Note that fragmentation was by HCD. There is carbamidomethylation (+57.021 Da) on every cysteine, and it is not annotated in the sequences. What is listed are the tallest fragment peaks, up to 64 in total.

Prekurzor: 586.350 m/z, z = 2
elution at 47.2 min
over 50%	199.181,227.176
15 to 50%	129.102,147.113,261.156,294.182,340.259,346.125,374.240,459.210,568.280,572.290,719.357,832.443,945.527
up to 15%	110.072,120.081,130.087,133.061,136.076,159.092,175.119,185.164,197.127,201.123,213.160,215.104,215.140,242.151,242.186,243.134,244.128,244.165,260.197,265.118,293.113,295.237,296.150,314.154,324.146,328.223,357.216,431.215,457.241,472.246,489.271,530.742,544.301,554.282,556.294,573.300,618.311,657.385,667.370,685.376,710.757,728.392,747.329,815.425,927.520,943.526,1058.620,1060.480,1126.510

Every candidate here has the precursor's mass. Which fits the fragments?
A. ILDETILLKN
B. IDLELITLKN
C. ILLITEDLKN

Answer: C, ILLITEDLKN.

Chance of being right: 99%
Assignments: y1 (133.061) | int. IT-H2O (197.127) | a2 (199.181) | int. IT (215.140) | b2 (227.176) | int. LK (242.186) | y2-NH3 (244.128) | y2 (261.156) | int. LIT (328.223) | b3 (340.259) | int. TED (346.125) | y3-NH3 (357.216) | y3 (374.240) | int. ITED (459.210) | y4-NH3 (472.246) | y4 (489.271) | y5 (618.311) | y6 (719.357) | y7 (832.443) | y8-H2O (927.520) | y8 (945.527) | y9 (1058.620)